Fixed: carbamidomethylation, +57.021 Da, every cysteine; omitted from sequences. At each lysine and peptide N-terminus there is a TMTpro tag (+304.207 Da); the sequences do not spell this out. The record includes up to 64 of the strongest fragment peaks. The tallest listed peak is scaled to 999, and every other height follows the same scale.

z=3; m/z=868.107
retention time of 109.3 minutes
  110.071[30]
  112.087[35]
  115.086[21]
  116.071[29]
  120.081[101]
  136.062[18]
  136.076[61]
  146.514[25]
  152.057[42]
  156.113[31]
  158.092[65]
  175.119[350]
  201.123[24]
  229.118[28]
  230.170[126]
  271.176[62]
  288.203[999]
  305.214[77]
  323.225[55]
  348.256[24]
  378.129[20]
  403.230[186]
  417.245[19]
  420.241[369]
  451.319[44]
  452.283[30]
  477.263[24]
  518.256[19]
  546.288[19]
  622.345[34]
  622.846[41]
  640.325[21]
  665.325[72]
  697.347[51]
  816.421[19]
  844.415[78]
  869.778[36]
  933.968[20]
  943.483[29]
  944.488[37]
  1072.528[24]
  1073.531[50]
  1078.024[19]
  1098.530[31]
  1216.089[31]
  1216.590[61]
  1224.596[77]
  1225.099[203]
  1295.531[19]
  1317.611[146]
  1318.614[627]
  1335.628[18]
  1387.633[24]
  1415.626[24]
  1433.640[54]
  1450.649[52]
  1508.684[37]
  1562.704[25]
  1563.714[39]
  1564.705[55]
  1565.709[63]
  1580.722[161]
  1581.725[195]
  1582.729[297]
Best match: FASEASGYQDNIARLEEEIR
Assignment confidence: strong
Other candidates: -
Mods: only the fixed ones | Elemental formula: C106[13C]7H177N29[15N]2O39 | Intensity explained: 33% | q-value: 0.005 | Order not fixed by the main ion series: A2-E16
Fragment ions:
mz,ion
175.119,y1
288.203,y2
417.245,y3
546.288,y4
452.283,b1
158.092,y1-NH3
271.176,y2-NH3
844.415,y14-H2O 2+
112.087,R-NH3 immonium
120.081,F immonium
136.076,Y immonium
305.214,whole tag

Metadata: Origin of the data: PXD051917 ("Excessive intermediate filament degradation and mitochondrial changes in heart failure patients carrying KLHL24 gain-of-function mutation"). Organism: Homo sapiens. The digest was prepared with trypsin. Fragmentation by HCD; spectra measured on Orbitrap Exploris 480.